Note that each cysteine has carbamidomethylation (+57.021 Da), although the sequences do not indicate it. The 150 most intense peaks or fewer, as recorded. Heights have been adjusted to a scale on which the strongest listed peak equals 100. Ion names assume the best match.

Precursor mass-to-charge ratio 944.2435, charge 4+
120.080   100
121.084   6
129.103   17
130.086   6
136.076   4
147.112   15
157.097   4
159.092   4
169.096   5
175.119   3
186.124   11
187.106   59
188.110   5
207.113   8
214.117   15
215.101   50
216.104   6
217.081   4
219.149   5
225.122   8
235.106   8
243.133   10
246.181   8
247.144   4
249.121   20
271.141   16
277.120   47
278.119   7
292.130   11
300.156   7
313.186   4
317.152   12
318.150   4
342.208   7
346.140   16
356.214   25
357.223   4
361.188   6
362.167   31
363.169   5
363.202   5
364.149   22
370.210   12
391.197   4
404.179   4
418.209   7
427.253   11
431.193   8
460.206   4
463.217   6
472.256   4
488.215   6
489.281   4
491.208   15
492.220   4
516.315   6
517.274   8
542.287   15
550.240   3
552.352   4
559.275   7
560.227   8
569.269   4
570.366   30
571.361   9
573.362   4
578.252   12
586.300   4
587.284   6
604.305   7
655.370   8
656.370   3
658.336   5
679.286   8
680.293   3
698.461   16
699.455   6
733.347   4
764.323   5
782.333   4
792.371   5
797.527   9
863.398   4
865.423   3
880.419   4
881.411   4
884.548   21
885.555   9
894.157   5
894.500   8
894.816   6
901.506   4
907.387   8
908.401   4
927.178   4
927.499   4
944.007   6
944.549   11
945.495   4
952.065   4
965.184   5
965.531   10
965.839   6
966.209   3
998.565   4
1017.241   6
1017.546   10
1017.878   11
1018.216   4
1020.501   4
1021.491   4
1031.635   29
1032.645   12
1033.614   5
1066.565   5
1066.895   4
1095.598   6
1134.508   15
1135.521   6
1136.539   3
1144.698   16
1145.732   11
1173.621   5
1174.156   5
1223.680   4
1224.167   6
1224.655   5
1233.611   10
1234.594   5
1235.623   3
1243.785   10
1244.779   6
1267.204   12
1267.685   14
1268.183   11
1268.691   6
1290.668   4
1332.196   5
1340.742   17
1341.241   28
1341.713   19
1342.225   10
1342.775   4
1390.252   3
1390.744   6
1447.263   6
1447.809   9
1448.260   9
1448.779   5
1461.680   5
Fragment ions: immonium F 120.08, a2 187.11, b2 215.10, int. FE 277.12, b3 362.17, y5 570.37, y9 1031.64, y24++ isotope 1341.24, int. FES 364.15, y8 884.55, y1-H2O 129.10, y24++ 1340.74, y6 698.46, int. FES-H2O 346.14, int. GVN 271.14, y10 1144.70, int. VN 214.12, y1 147.11, b4 491.21, y23++ 1267.20, int. GVNV 370.21, b5 578.25, y9 isotope 1032.65, int. VN-CO 186.12, int. SFG 292.13, int. DVVI 427.25, y11 1243.79, y7 797.53, y8 isotope 885.56, int. SF 235.11, b5-H2O 560.23, int. SF-CO 207.11, y2 246.18, int. FGVN 418.21, a4 463.22, int. NVF 361.19, y1-NH3 130.09, immonium F isotope 121.08, y25++ isotope 1390.74, y26++ 1447.26, y9++ 516.32, y11 isotope 1244.78, b2 isotope 216.10, y24-NH3++ 1332.20, y26+++ 965.18, a2 isotope 188.11, b3 isotope 363.17, b7-H2O 764.32, y24+++ 894.16, int. VF-CO 219.15, b8-H2O 863.40, y25+++ 927.18, int. SFGV 391.20, int. GV 157.10, int. VF 247.14, int. KESD 460.21, b7 782.33, b8 881.41, int. VNV 313.19, int. ES 217.08, y22++ 1223.68, y25++ 1390.25
Best hit: DVFESFGVNVFSTSEEVVKESDVVIFSVKPQVVK (confident)
Modifications: none; Formula: C173H269N39O55; Precursor error: -0.1 ppm; Explained intensity: 59%; Precursor neutral mass: 3772.945 Da

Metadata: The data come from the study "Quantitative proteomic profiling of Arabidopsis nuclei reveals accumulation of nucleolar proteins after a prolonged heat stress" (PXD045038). The material is from Arabidopsis thaliana. Recorded for this sample: strain: Col-0; material: seedling nuclei; time: 15-day-old seedlings; medium: MS medium with 1% sucrose; extract: nuclear protein extract. Proteolysis: trypsin. The instrument used was Q Exactive Plus.